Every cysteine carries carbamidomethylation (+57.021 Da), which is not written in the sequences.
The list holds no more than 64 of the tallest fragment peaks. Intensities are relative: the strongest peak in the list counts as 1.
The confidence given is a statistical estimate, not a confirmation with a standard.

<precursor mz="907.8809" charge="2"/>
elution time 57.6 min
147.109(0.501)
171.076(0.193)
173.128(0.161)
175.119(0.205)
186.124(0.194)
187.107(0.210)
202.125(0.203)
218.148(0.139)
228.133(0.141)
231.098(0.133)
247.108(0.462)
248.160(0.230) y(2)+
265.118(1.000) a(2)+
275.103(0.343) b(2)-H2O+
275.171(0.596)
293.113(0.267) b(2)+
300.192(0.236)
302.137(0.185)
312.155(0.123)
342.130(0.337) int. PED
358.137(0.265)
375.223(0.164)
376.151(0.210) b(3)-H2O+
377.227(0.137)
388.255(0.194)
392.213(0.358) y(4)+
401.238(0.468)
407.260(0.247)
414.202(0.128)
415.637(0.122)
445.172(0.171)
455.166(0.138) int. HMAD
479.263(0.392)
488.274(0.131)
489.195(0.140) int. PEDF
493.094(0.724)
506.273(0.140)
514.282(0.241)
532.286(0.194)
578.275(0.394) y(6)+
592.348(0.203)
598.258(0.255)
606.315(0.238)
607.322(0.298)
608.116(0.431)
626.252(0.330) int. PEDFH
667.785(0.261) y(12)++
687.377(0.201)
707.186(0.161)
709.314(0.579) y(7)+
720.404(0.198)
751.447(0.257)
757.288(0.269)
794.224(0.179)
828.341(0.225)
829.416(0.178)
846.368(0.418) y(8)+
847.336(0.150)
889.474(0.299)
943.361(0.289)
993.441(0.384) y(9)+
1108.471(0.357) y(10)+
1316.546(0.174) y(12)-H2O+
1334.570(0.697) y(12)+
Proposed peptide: EYTSPEDFHMADGSTK
Probability correct: 0.99
Mods: none | Calculated mass: 1813.7465 Da | Precursor error: +0.4 ppm

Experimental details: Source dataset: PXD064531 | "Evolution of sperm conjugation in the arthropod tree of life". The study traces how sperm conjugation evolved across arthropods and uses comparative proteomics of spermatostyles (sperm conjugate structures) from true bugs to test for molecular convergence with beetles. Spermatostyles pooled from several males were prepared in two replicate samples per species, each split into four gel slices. Experimental condition: organism: Cuerna striata; material: spermatostyles (pooled from several males); extract: SDS-PAGE gel slice, in-gel tryptic digest; fraction: gel slice 4. The digest was prepared with trypsin. Recorded on Orbitrap Fusion Lumos.